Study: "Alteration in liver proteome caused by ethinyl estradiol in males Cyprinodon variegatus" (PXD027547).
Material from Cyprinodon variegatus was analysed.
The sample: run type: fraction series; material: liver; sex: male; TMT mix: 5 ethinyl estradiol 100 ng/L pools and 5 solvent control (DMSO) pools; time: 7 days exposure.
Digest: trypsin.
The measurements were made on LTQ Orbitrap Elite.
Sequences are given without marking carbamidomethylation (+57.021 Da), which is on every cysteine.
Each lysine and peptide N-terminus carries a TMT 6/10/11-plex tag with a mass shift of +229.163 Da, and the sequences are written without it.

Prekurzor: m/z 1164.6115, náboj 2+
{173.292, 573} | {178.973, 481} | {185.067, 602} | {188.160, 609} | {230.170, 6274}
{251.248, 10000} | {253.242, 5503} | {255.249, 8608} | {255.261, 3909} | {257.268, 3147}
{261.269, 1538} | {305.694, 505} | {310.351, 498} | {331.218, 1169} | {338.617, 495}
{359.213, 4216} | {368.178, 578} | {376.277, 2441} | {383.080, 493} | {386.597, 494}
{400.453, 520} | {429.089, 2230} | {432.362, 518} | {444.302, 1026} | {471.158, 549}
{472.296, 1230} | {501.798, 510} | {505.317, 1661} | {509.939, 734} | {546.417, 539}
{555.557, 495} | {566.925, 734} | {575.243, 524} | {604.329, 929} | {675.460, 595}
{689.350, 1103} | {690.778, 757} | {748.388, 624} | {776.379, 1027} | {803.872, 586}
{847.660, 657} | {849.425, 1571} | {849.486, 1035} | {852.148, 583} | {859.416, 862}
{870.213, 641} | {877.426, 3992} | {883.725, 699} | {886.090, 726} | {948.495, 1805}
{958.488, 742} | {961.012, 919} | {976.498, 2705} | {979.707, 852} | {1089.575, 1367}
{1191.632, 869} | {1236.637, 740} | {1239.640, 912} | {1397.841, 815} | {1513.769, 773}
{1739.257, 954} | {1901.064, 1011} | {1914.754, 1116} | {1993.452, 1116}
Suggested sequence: EICGSTVIFQDGSTVEK (prob. 99%)
Modifications: only the fixed ones; Calculated mass: 2327.2085 Da; Mass error: -0.0 ppm; Precursor neutral mass: 2327.208 Da
Fragment annotation: 230.170 cleaved tag; 331.218 a1; 359.213 b1; 376.277 y1; 444.302 a2; 472.296 b2; 505.317 y2; 604.329 a3; 689.350 b4; 748.388 a5; 776.379 b5; 849.486 y6; 859.416 b6-H2O; 877.426 b6; 948.495 a7; 958.488 b7-H2O; 976.498 b7; 1089.575 b8; 1236.637 b9; 1239.640 y9